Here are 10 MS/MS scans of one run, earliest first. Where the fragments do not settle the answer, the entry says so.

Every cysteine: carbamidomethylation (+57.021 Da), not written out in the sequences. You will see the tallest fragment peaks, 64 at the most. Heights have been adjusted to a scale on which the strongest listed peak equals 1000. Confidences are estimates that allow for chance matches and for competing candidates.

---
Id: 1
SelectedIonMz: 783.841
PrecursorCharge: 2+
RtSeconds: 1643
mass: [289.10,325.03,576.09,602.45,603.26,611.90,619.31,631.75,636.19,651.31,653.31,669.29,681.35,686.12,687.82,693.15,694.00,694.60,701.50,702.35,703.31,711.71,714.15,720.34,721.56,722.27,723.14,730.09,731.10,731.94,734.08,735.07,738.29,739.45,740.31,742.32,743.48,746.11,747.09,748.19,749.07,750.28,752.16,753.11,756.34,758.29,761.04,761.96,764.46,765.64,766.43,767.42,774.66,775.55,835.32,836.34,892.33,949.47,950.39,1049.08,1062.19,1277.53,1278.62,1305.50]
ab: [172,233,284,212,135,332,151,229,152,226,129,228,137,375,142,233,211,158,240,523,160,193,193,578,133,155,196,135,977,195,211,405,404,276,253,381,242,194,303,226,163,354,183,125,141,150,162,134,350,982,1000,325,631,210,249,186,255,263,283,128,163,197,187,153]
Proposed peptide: YPGGNQGGPGYGGDNR selected as M+1 - almost certain, 99%
Neutral mass: 1565.667 Da (M+1 peak)
Fragment assignments:
289.10 → y2+
681.35 → y6+
738.29 → y7+
835.32 → y8+
892.33 → y9+
949.47 → y10+
1305.50 → y14+
653.31 → y14++
1277.53 → b14+
714.15 → b8-NH3+
774.66 → precursor-H2O++
1278.62 → b14+ M+1

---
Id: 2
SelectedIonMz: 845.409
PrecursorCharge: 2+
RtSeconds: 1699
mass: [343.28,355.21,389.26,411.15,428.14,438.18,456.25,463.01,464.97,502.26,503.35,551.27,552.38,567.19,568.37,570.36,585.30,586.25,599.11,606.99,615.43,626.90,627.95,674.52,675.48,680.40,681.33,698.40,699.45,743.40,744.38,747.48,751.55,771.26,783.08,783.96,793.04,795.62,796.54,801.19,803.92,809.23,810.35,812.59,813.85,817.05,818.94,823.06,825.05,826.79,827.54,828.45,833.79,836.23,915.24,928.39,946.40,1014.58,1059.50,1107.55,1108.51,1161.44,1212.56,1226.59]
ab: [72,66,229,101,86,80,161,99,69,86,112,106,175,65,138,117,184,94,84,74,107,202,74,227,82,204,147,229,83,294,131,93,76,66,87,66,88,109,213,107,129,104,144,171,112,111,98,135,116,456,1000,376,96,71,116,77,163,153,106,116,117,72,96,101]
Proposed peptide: GPVSSTTGSGDPGNSLQK selected as M+1 - about even, 50%
Neutral mass: 1688.803 Da (M+1 peak)
Fragment assignments:
743.40 → y7+
1059.50 → y11+
428.14 → b5+
946.40 → b11+
928.39 → b11-H2O+
744.38 → y7+ M+1

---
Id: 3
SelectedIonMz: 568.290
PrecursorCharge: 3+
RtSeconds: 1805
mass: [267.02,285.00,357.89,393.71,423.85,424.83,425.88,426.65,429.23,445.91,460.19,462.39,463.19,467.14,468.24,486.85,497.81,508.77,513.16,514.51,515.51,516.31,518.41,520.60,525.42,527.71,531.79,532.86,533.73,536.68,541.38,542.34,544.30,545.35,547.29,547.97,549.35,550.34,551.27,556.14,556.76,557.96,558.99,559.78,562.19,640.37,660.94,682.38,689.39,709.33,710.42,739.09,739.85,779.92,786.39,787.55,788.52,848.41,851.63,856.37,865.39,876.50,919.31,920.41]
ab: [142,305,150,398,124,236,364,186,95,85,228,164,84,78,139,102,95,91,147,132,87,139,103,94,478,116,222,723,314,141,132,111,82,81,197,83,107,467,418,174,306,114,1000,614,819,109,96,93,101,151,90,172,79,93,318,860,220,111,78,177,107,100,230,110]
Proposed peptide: KPLADAIHSETSGGYR selected as M+1 - almost certain, 99%
Neutral mass: 1701.848 Da (M+1 peak)
Fragment assignments:
640.37 → y6+
856.37 → y8+
682.38 → y13++
739.09 → y14++
787.55 → y15++
709.33 → b7+
423.85 → b8++
467.14 → b9++
531.79 → b10++
525.42 → b5+ or y15+++
562.19 → precursor-H2O+++
710.42 → b7+ M+1

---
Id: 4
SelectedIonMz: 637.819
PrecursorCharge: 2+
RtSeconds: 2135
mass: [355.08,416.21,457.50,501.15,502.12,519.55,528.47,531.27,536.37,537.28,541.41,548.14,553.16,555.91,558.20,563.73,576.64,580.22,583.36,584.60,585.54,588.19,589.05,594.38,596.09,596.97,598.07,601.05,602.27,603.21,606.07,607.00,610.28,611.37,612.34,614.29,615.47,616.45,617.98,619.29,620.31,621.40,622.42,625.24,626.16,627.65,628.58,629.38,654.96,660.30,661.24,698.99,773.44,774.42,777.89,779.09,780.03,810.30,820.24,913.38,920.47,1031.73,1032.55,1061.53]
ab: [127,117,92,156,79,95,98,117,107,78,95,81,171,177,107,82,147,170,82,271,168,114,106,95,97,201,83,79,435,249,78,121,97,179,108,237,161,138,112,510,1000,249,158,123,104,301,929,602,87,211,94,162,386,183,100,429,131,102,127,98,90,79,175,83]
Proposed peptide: SDQGLIEDPATK selected as M+1 - about even, 60%
Neutral mass: 1273.623 Da (M+1 peak)
Fragment assignments:
416.21 → y4+
531.27 → y5+
660.30 → y6+
773.44 → y7+
536.37 → y10++
501.15 → b5+
614.29 → b6+
628.58 → precursor-H2O++
661.24 → y6+ M+1
774.42 → y7+ M+1

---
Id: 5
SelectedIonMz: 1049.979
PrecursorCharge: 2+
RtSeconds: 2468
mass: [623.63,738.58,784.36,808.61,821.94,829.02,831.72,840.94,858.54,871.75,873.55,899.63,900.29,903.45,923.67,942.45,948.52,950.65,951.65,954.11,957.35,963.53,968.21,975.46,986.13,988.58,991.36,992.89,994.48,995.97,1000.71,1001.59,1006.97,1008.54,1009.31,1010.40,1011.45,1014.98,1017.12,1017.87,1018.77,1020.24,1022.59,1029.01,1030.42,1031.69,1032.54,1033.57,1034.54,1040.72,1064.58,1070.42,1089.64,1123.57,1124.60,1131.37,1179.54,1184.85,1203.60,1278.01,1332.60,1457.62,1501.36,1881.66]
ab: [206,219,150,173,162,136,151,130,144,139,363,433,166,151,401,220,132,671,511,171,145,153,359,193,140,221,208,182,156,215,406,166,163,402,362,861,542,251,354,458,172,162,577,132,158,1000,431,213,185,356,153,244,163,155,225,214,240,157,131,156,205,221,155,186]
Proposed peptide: VVGTGEGM[Oxidation]EVISDTDTGTDAK selected as M+1 - highly likely, 90%
Neutral mass: 2097.943 Da (M+1 peak)
Fragment assignments:
808.61 → y8+
923.67 → y9+
1010.40 → y10+
1123.57 → y11+
950.65 → y19++
975.46 → b10+
858.54 → b9-H2O+
957.35 → b10-H2O+
1070.42 → b11-H2O+
1040.72 → precursor-H2O++
1011.45 → y10+ M+1

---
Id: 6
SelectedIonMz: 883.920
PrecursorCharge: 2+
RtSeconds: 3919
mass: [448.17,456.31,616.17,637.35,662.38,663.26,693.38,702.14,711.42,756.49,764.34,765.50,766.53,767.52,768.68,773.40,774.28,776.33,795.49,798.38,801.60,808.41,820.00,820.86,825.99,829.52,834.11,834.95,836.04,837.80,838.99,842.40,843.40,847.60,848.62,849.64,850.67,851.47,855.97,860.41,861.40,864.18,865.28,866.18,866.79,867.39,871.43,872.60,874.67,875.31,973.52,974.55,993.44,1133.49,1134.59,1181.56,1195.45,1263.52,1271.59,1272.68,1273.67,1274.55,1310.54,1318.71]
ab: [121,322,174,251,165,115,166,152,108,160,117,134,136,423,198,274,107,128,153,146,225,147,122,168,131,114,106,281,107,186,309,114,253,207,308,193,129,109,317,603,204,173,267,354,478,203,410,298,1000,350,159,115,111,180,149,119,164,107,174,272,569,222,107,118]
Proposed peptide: QFLDECLSSDDPLVK selected as M+1 - highly likely, 90%
Neutral mass: 1765.825 Da (M+1 peak)
Fragment assignments:
456.31 → y4+
773.40 → y7+
860.41 → y8+
973.52 → y9+
1133.49 → y10+
993.44 → b8+
1195.45 → b10+
1310.54 → b11+
842.40 → y8-H2O+
843.40 → y8-NH3+
616.17 → b5-NH3+
776.33 → b6-NH3+
874.67 → precursor-H2O++
875.31 → precursor-NH3++
774.28 → y7+ M+1
861.40 → y8+ M+1
974.55 → y9+ M+1
1134.59 → y10+ M+1

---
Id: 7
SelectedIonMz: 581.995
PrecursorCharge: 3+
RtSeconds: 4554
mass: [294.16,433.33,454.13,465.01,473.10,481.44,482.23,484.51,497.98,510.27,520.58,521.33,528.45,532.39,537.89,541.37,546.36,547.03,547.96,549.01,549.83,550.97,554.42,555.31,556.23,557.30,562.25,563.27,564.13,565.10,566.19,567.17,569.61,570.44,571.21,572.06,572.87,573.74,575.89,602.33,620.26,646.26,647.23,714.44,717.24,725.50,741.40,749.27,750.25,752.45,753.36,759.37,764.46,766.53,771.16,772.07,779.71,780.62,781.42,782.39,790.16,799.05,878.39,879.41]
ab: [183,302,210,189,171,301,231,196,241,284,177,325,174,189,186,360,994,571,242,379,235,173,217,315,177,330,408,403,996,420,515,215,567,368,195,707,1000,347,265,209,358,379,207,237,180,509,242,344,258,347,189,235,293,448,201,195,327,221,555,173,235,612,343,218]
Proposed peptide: VGVNTIPAIEEVNIFK selected as M+1 - highly likely, 85%
Neutral mass: 1742.963 Da (M+1 peak)
Fragment assignments:
294.16 → y2+
521.33 → y4+
620.26 → y5+
749.27 → y6+
878.39 → y7+
752.45 → b8+
433.33 → b9++
497.98 → b10++
562.25 → b11++
725.50 → b14++
799.05 → b15++
602.33 → y5-H2O+
454.13 → b5-NH3+
575.89 → precursor-H2O+++
753.36 → b8+ M+1
879.41 → y7+ M+1

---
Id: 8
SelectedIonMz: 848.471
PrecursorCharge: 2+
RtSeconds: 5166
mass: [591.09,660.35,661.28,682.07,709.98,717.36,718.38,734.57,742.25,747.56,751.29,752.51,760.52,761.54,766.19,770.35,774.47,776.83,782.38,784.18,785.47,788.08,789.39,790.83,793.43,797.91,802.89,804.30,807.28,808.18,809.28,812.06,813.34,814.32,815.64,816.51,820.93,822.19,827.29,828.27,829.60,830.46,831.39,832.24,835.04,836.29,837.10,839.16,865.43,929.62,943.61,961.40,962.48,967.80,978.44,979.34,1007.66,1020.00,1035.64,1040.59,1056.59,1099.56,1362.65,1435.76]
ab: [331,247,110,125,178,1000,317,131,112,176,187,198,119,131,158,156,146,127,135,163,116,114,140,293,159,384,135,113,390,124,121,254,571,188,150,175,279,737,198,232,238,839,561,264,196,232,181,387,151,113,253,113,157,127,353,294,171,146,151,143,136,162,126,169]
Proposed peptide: VYFNDLLIGGLTELK selected as M+1 - highly likely, 85%
Neutral mass: 1694.927 Da (M+1 peak)
Fragment assignments:
660.35 → y6+
717.36 → y7+
830.46 → y8+
943.61 → y9+
1056.59 → y10+
865.43 → b7+
978.44 → b8+
1035.64 → b9+
1435.76 → b13+
839.16 → precursor-H2O++
661.28 → y6+ M+1
718.38 → y7+ M+1
831.39 → y8+ M+1

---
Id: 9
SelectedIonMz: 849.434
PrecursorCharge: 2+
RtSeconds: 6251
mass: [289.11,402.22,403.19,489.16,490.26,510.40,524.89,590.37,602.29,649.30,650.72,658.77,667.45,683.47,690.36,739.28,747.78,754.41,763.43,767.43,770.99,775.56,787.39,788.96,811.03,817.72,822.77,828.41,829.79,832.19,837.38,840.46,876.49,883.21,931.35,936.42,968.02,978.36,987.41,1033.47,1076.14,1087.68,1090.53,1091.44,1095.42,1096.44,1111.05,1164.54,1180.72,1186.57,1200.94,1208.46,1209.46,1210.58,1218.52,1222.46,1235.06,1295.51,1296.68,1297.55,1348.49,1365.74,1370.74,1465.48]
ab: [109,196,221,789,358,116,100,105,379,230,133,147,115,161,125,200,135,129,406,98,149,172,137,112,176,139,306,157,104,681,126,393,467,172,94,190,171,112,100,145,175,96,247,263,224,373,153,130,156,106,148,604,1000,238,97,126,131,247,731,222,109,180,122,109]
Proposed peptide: DMVNFFDLLLSPASK selected as M+1 - more likely than not, 75%
Neutral mass: 1696.853 Da (M+1 peak)
Fragment assignments:
402.22 → y4+
489.16 → y5+
602.29 → y6+
828.41 → y8+
1090.53 → y10+
1095.42 → b9+
1208.46 → b10+
1295.51 → b11+

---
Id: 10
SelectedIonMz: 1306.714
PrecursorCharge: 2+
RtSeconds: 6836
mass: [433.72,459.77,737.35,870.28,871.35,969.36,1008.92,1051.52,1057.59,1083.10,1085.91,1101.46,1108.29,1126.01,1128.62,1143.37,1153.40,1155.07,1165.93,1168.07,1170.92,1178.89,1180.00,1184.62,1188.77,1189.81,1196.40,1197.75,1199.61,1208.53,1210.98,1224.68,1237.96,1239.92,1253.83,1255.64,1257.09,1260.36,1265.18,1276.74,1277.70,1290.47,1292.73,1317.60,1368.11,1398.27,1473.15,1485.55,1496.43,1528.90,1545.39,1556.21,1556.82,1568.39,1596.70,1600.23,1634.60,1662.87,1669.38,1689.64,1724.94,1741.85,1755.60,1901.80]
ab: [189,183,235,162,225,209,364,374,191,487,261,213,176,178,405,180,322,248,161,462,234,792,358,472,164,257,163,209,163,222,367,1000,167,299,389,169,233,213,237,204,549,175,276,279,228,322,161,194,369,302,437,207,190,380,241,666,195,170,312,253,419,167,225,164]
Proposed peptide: AGDTVLIIEDLVTSGASVLETAAPLR selected as M+1 - about even, 45% or HTPM[Oxidation]ASAASTSASAAVAVASRLLLRR selected as M+1 - less likely, 5%
Neutral mass: 2611.413 Da (M+1 peak)
Fragment assignments, taking the likeliest candidate:
870.28 → y8+
969.36 → y9+
1184.62 → y12+
1239.92 → b12+
1741.85 → b18+

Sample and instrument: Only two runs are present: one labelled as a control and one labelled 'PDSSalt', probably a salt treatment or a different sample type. Enzyme used for proteolysis: trypsin. The technique used to fragment the peptides was CID. Fragment m/z values are accurate only to about 0.5.